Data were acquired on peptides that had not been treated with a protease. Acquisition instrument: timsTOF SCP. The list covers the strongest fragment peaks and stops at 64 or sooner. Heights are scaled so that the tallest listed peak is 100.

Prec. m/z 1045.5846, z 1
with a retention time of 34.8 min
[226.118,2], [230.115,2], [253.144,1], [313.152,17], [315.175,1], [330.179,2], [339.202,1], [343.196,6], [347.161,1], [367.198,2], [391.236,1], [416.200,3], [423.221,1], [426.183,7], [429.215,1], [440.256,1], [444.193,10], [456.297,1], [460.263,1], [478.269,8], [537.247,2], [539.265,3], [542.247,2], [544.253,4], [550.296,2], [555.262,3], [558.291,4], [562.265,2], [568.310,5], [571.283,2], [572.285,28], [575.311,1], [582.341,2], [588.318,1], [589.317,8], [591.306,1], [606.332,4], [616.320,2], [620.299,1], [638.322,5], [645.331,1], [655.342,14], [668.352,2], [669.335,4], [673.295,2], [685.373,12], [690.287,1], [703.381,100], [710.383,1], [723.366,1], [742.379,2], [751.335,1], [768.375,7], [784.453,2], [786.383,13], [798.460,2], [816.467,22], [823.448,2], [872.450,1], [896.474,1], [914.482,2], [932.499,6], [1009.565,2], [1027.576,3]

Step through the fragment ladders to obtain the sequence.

With m/z 1045.5846 and charge 1+, the precursor has a neutral mass of 1044.577 Da.

Reading from the C-terminal end, the y series starts at water plus a proton (19.018):
y? 391.236: +372.218 = a gap (residues unknown)
y? 478.269: +87.033 = S
y? 606.332: +128.063 = Q
y? 703.381: +97.049 = P
y? 816.467: +113.086 = L/I
Gap between the last y ion and the whole peptide (MH+): 229.12 = a gap (could be Q + T, in either order)

b-ion ladder, read starting at the N-terminus, from a single proton (1.007):
b2 230.115: +229.108 = a gap (could be Q + T, in either order)
b3 343.196: +113.081 = L/I
b4 440.256: +97.060 = P
b5 568.310: +128.054 = Q
b6 655.342: +87.032 = S
b7 786.383: +131.041 = M
b8 914.482: +128.099 = K
MH+ - H2O - last b ion: 113.09 = L/I

From these steps alone: <229.108>LPQSMKL. I and L are not distinguished.

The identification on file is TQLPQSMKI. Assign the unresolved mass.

The gap of 229.108 is TQ, calculated 229.106.
Whole peptide: calculated 1044.564 Da, measured 1044.577.

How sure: firm
Peak identities: 391.236 [y3] | 478.269 [y4] | 606.332 [y5] | 703.381 [y6] | 816.467 [y7] | 230.115 [b2] | 343.196 [b3] | 440.256 [b4] | 568.310 [b5] | 655.342 [b6] | 786.383 [b7] | 914.482 [b8] | 460.263 [y4-H2O] | 588.318 [y5-H2O] | 685.373 [y6-H2O] | 798.460 [y7-H2O] | 423.221 [b4-NH3] | 550.296 [b5-H2O] | 638.322 [b6-NH3] | 768.375 [b7-H2O] | 896.474 [b8-H2O] | 1027.576 [prec-H2O] | 226.118 [PQ internal] | 313.152 [PQS internal] | 339.202 [QLP internal] | 444.193 [PQSM internal] | 572.285 [PQSMK internal]